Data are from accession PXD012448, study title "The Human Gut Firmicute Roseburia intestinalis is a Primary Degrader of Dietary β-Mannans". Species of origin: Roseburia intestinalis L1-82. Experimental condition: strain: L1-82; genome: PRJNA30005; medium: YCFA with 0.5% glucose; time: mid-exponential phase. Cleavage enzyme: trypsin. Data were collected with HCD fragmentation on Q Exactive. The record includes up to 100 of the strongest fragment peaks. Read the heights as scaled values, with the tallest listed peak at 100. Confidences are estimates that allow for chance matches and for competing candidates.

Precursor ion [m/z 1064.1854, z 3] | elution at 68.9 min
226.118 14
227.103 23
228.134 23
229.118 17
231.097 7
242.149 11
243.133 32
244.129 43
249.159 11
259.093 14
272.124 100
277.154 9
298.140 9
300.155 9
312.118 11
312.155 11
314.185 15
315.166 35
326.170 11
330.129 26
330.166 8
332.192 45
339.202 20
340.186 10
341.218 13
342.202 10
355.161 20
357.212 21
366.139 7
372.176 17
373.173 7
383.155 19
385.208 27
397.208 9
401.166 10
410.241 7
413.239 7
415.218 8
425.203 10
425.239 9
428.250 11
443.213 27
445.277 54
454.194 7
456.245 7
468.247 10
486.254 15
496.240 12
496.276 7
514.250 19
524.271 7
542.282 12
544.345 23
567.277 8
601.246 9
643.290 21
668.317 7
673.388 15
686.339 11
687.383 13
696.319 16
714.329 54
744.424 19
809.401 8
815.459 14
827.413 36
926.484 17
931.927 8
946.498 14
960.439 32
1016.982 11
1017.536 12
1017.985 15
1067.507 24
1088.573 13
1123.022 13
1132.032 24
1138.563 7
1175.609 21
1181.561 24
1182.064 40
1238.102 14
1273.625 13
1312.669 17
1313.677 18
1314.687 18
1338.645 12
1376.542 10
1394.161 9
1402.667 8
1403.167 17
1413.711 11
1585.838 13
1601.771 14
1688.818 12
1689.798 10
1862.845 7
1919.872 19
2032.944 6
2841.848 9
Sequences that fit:
#1 N[Deamidated]GVIEEALVETIGC[Carbamidomethyl]SGM[Oxidation]THSAAMAAEVLQGK (confidence 0.90)
Modifications: deamidation on N1, carbamidomethylation on C14 and oxidation on M17
Formula: C132H220N36O49S3
Precursor error: +11.0 ppm
Intensity explained: 57%
Bonds covered: 19 of 30
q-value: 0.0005
From protein: NIF system FeS cluster assembly NifU N-terminal domain-containing protein (RIL182_01791, C7GFG2)
Residues: 64-94
Protein's organism: Roseburia intestinalis
Precursor neutral mass: 3189.534 Da
Identified fragments: 229.118 VE internal, 231.097 ET internal, 242.149 LQ internal, 243.133 IE internal, 244.129 a3, 259.093 EE internal, 272.124 b3, 300.155 AEV internal, 312.118 EEA-H2O internal, 312.155 VET-H2O internal, 315.166 y3-NH3, 330.129 EEA internal, 330.166 VET internal, 332.192 y3, 341.218 VLQ internal, 342.202 VIE internal, 357.212 a4, 372.176 IEE internal, 385.208 b4, 413.239 EALV internal, 428.250 y4-NH3, 443.213 IEEA internal, 445.277 y4, 486.254 a5, 496.240 b5-H2O, 514.250 b5, 544.345 y5, 643.290 b6, 673.388 y6, 686.339 a7, 696.319 b7-H2O, 714.329 b7, 744.424 y7, 815.459 y8, 827.413 b8, 926.484 b9, 946.498 y9, 1017.536 y10, 1088.573 y11, 1138.563 b11-H2O, 1175.609 y12, 1312.669 y13, 1313.677 y13 isotope, 1314.687 y13 2nd isotope, 1413.711 y14